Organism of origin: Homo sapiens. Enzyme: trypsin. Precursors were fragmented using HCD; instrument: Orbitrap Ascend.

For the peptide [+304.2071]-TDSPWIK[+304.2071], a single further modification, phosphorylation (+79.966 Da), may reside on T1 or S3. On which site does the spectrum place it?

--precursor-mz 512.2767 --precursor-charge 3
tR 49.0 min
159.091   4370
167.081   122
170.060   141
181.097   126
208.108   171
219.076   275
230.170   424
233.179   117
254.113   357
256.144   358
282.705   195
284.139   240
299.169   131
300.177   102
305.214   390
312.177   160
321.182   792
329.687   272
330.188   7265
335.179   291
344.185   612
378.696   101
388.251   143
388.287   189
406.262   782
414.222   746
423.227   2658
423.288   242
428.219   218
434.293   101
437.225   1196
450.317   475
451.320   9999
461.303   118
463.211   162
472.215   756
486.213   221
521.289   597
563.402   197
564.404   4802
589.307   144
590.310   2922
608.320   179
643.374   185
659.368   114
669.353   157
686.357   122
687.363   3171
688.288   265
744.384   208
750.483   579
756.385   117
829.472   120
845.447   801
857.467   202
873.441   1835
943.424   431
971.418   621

S3 carries the modification: [+304.2071]-TDS[+79.9663]PWIK[+304.2071]. The ion evidence from b1 at 406.262 and b2 at 521.289 matches a modified S3 and not a modification on T1.

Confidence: very high
Explained peaks: y1 = 451.320, y2 = 564.404, y2(2+) = 282.705, y3 = 750.483, b1 = 406.262, b2 = 521.289, b3 = 688.288, b5 = 971.418, y1-NH3 = 434.293, b3-H3PO4 = 590.310, b4-H3PO4 = 687.363, b5-H3PO4 = 873.441, a5 = 943.424, internal-PW-CO = 256.144, internal-PW = 284.139, W immonium = 159.091, cleaved tag = 305.214